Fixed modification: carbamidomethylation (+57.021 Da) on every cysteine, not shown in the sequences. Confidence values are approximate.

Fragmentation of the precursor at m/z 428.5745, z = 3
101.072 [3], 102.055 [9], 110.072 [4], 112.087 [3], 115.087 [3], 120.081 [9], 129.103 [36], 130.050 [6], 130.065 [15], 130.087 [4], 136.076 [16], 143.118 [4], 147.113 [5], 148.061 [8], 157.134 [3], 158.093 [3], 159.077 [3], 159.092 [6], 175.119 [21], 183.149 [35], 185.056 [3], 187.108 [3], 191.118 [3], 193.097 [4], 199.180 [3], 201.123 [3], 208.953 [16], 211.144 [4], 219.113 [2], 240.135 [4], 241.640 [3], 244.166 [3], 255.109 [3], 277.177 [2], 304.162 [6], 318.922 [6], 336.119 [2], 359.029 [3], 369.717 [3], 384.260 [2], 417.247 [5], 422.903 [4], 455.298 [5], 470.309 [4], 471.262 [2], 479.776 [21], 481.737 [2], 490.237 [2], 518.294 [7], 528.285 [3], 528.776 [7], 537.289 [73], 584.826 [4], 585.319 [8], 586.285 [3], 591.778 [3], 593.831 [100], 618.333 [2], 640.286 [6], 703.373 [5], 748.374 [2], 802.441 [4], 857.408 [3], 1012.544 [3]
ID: PIDRVGQTIER
Match confidence: high, 99%
Modified residues: none | Chemical formula: C54H94N18O18 | Mass error: +1.8 ppm | Protein match: Heterogeneous nuclear ribonucleoprotein M (HNRNPM, P52272) | Protein's organism: Homo sapiens | Precursor neutral mass: 1282.702 Da
What each peak is: {"imm. Q": 101.07, "imm. E": 102.06, "imm. R-NH3": 112.09, "y1-NH3": 158.09, "y1": 175.12, "a2": 183.15, "b2": 211.14, "b4++": 241.64, "y2": 304.16, "y3": 417.25, "precursor-NH3+++": 422.90, "y8-NH3++": 471.26, "y8++": 479.78, "y4": 518.29, "y9-H2O++": 528.29, "y9-NH3++": 528.78, "y9++": 537.29, "y10-H2O++": 584.83, "y10-NH3++": 585.32, "y10++": 593.83, "y6": 703.37, "y7": 802.44}

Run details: The sample was taken from Homo sapiens. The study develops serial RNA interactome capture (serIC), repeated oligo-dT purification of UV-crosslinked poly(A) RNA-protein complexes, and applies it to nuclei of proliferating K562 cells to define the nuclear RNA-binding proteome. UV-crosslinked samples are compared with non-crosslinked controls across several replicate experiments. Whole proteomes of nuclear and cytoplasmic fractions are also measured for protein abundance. Sample details: strain: K562; material: nuclear fraction; extract: total protein; method: nanoLC-MS/MS Q Exactive Plus, data-dependent. The fragmentation method was HCD.